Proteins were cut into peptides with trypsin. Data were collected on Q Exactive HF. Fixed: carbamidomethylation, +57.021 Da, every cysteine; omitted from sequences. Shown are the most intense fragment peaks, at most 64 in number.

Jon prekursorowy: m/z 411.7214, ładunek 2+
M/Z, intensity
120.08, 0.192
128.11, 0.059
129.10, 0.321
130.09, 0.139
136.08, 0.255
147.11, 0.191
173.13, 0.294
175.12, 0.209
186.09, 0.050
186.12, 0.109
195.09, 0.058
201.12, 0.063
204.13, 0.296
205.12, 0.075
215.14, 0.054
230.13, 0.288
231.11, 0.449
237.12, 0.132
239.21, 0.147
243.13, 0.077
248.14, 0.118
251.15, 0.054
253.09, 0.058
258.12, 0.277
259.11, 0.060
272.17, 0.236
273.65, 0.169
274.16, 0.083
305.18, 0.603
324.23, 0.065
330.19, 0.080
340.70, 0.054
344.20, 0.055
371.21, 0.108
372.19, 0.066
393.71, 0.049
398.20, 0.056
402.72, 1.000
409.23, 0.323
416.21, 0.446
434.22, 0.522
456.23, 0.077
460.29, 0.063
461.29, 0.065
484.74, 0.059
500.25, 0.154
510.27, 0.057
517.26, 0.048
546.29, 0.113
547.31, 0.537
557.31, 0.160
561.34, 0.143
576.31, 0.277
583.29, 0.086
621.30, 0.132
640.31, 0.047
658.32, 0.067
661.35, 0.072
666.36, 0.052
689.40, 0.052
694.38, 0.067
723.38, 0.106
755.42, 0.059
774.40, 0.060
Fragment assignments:
147.11 y1
204.13 y2
305.18 y3
434.22 y4
547.31 y5
274.16 y5++
694.38 y6
129.10 y1-H2O
130.09 y1-NH3
186.12 y2-H2O
416.21 y4-H2O
258.12 b2-H2O
259.11 b2-NH3
371.21 b3-H2O
372.19 b3-NH3
500.25 b4-H2O
658.32 b6-H2O
248.14 a2
402.72 parent-H2O++
215.14 internal-IE-CO
243.13 internal-IE
120.08 imm(F)
Call: QFIETGK - very strong
Mods: none | Formula: C37H59N9O12 | Theoretical neutral mass: 821.4283 Da | Error: -0.1 ppm | Intensity explained: 52% | Bonds covered: 6 of 6 | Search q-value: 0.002 | Order taken from the database: none